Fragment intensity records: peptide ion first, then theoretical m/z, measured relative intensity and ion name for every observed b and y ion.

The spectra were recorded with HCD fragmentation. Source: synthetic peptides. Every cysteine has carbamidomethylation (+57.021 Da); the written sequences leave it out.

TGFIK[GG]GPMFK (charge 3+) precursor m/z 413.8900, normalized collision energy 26
147.113 24 y1
159.076 33 b2
261.641 15 y4++
290.152 5 y5++
294.181 30 y2
306.145 57 b3
331.187 5 b5++
411.221 33 y6++
419.229 13 b4
425.222 13 y3
467.763 35 y7++
522.274 32 y4
541.297 31 y8++
569.807 9 y9++
579.296 100 y5
661.367 3 b5
718.388 3 b6
821.434 30 y6
934.518 4 y7

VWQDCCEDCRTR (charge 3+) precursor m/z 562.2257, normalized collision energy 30
175.119 2 y1
286.155 11 b2
296.653 7 y4++
354.166 1 y5++
418.688 1 y6++
498.703 2 y7++
578.718 23 y8++
592.298 5 y4
636.232 33 y9++
700.261 100 y10++
793.301 38 y11++

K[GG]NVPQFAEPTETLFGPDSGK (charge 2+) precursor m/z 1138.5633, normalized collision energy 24
291.166 8 y3
357.188 11 b2
456.257 100 b3
503.246 6 y5
560.267 23 y6
681.368 7 b5
707.336 9 y7
820.420 6 y8
828.436 9 b6
899.473 9 b7
910.939 7 y17++
921.468 6 y9
960.473 3 y18++
1028.516 17 b8
1248.611 26 y12
1377.653 5 y13
1448.690 6 y14
1820.870 9 y17

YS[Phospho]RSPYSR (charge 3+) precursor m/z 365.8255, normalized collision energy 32
175.119 85 y1
261.637 30 y4++
262.151 98 y2
287.605 7 b4++
383.204 40 y6++
425.214 100 y3
522.267 95 y4
609.299 59 y5

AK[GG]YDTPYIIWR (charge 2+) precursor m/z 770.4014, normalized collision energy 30
175.119 7 y1
314.182 24 b2
361.198 16 y2
474.282 16 y3
477.246 13 b3
587.366 5 y4
592.273 5 b4
693.320 9 b5
734.883 9 y10++
750.430 3 y5
847.482 55 y6
948.530 38 y7
953.436 1 b7
1063.557 45 y8
1066.520 4 b8
1179.604 3 b9
1226.620 100 y9

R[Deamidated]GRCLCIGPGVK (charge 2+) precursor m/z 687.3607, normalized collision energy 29
147.113 49 y1
246.181 10 y2
371.215 3 b3
400.255 62 y4
402.684 4 b6++
457.277 66 y5
487.737 15 b8++
531.246 3 b4
536.263 3 b9++
564.774 18 b10++
570.361 15 y6
614.308 9 b11++
644.330 14 b5
804.360 24 b6
917.444 68 b7
974.466 100 b8
1003.506 5 y9
1128.540 44 b10
1227.609 45 b11

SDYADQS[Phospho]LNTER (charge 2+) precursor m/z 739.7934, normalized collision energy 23
175.119 16 y1
203.066 10 b2
304.162 13 y2
366.130 71 b3
405.209 27 y3
437.167 42 b4
464.200 3 y7++
519.252 42 y4
521.714 5 y8++
552.194 26 b5
557.232 15 y9++
632.336 19 y5
638.764 100 y10++
680.252 18 b6
696.277 3 y11++
799.335 51 y6
927.393 22 y7
960.335 2 b8
1042.420 79 y8
1074.378 6 b9
1113.457 57 y9
1175.425 4 b10
1276.521 7 y10
1304.468 5 b11